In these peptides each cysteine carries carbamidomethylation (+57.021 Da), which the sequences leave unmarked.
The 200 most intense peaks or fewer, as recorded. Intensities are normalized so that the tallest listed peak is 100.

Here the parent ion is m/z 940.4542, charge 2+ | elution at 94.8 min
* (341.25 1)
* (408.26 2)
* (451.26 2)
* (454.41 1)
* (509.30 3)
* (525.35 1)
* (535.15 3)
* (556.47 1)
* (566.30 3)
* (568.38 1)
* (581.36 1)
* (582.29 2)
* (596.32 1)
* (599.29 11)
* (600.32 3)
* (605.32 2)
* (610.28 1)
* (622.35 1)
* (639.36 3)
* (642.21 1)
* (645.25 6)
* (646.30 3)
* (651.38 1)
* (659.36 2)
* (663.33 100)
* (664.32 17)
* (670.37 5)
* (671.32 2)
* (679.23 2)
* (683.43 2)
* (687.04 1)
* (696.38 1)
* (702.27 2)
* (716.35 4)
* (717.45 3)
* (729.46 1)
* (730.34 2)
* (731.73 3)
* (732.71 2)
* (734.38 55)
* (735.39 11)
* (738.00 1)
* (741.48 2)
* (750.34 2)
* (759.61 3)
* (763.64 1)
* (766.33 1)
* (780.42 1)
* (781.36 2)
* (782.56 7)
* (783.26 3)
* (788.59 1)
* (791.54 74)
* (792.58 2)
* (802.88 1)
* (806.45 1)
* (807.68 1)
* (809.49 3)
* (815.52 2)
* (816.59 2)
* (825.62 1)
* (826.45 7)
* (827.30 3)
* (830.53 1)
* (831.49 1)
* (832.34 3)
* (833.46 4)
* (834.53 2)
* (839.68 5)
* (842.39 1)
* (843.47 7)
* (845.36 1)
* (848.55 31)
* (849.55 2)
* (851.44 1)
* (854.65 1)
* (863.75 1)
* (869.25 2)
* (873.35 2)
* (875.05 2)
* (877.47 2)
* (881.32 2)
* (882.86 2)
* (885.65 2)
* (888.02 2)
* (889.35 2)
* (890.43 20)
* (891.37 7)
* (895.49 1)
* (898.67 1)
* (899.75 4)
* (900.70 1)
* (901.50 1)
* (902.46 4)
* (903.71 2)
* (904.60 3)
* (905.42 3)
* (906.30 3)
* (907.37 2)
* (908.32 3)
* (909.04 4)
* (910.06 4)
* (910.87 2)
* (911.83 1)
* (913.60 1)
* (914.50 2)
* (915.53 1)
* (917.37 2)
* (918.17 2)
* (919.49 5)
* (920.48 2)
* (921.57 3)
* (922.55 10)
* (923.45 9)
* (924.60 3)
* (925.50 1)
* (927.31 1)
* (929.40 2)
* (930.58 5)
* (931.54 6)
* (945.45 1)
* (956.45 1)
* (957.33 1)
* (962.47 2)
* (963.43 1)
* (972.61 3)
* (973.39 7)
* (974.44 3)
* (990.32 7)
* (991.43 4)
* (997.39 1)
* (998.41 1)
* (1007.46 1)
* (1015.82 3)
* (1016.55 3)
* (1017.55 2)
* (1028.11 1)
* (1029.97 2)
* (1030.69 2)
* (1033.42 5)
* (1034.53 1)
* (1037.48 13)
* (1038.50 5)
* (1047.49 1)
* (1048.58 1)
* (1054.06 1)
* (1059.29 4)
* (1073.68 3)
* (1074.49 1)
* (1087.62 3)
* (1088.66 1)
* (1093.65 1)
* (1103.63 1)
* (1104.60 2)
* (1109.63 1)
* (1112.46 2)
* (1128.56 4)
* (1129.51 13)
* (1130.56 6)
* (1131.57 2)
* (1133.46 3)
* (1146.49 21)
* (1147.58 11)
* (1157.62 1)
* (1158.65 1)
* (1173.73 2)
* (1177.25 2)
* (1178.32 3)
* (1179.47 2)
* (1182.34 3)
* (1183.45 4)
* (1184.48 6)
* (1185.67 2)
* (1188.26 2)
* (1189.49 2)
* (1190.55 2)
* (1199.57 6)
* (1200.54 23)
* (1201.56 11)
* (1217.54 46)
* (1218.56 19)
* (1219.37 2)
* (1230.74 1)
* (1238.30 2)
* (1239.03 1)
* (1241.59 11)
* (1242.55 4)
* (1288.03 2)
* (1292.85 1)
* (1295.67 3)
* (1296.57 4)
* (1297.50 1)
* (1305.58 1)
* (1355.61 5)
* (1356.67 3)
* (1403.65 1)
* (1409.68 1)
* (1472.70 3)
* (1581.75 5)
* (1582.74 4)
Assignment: AINPENGFFGVAPGTNM(ox)K (99%)
Modifications: oxidation on M17 | Precursor error: +0.2 ppm | Backbone bonds with an ion: 13 of 17 | Order not fixed by the main ion series: A1-I2, P4-E5, N16-K18
Labelled peaks:
* 509.30 = y4
* 566.30 = y5
* 639.36 = b6
* 645.25 = y6-H2O
* 663.33 = y6
* 664.32 = y6 isotope
* 679.23 = b7-NH3
* 716.35 = y7-H2O
* 734.38 = y7
* 735.39 = y7 isotope
* 791.54 = y15++
* 826.45 = b8-NH3
* 827.30 = b8-NH3 isotope
* 833.46 = y8
* 834.53 = y8 isotope
* 843.47 = b8
* 848.55 = y16++
* 890.43 = y9
* 891.37 = y9 isotope
* 973.39 = b9-NH3
* 974.44 = b9-NH3 isotope
* 1037.48 = y10
* 1038.50 = y10 isotope
* 1128.56 = b11-H2O
* 1129.51 = b11-NH3
* 1130.56 = b11-NH3 isotope
* 1146.49 = b11
* 1147.58 = b11 isotope
* 1184.48 = y11
* 1185.67 = y11 isotope
* 1199.57 = b12-H2O
* 1200.54 = b12-NH3
* 1201.56 = b12-NH3 isotope
* 1217.54 = b12
* 1218.56 = b12 isotope
* 1241.59 = y12
* 1242.55 = y12 isotope
* 1296.57 = b13-H2O
* 1297.50 = b13-H2O isotope
* 1355.61 = y13
* 1356.67 = y13 isotope
* 1472.70 = b15
* 1581.75 = y15
* 1582.74 = y15 isotope

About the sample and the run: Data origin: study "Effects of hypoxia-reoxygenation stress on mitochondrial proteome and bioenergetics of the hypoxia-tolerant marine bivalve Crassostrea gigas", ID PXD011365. The biological material was derived from Magallana gigas. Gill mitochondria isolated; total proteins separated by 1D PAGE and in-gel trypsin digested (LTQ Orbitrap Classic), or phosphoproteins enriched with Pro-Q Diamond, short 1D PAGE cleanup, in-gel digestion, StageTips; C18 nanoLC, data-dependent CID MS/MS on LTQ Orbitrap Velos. Recorded for this sample: material: gill mitochondria; extract: phosphoprotein-enriched mitochondrial proteins. The enzyme used for digestion was trypsin. Frag. method: CID. Fragment tolerance: 0.5 m/z.